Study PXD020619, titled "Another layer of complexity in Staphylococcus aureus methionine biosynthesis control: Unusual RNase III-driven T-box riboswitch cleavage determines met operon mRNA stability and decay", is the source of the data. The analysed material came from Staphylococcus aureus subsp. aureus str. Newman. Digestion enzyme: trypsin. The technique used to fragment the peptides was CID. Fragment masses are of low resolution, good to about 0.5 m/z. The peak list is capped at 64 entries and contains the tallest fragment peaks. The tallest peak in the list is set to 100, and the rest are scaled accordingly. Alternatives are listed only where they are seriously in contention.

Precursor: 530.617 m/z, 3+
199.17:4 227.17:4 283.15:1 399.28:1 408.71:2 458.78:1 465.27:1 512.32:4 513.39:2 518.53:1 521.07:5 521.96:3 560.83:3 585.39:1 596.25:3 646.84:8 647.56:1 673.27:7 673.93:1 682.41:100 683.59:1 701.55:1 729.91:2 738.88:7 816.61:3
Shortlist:
1. LLATAGEEK(+8)EQEGAK(+8), 0.99
Formula: C54[13C]12H112N14[15N]4O26
Monoisotopic mass: 1588.8279 Da
Share of listed intensity explained: 78%
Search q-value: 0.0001
Protein match: Probable succinyl-diaminopimelate desuccinylase (dapE, Q931I4)
Species: Staphylococcus aureus
Residues whose order the peaks leave open: G6-K15
Marked peaks:
| m/z | ion |
|---|---|
| 199.17 | a2+ |
| 227.17 | b2+ |
| 560.83 | y10++ |
| 596.25 | y11++ |
| 646.84 | y12++ |
| 682.41 | y13++ |
| 729.91 | y14-H2O++ |
| 738.88 | y14++ |